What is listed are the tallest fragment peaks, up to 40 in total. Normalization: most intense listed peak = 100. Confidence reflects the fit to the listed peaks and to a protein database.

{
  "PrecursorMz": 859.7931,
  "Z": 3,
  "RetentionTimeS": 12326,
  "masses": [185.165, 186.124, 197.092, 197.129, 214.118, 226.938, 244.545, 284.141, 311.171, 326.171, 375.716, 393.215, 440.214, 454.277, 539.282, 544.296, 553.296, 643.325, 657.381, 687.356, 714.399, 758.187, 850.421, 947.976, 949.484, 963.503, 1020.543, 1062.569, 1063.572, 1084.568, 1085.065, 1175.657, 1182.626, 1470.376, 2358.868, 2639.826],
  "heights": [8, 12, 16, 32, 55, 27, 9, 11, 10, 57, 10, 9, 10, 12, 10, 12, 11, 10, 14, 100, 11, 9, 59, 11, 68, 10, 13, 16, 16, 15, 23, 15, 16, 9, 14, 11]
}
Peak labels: a2+ = 186.124, b2-NH3+ = 197.092, internal PV = 197.129, b2+ = 214.118, internal PW = 284.141, b3+ = 311.171, internal PVE = 326.171, b4-NH3+ = 393.215, internal NPVE = 440.214, b5+ = 539.282, y5+ = 687.356, y6+ = 850.421, y7+ = 949.484, y17++ = 963.503, y8+ = 1062.569, y8+ isotope = 1063.572, y19++ = 1084.568, y19++ isotope = 1085.065, y9+ = 1175.657, y21++ = 1182.626
Candidates, best first:
1) VNPVEIGAESLASLLIVYPWTQR with a sodium ion in place of a proton (+21.982 Da) (unlocalised) | 0.40
2) another sequence or form | 0.60
Neutral mass: 2576.357 Da

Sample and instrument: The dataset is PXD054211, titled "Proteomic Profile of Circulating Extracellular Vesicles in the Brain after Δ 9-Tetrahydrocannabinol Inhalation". Species sampled: Rattus norvegicus. Sample details: strain: Wistar; material: cerebrospinal fluid extracellular vesicles; extract: size-exclusion EV isolation, RIPA lysis, tryptic digest. The peptides result from digestion with trypsin. The mass spectrometer used for acquisition was Q Exactive HF-X.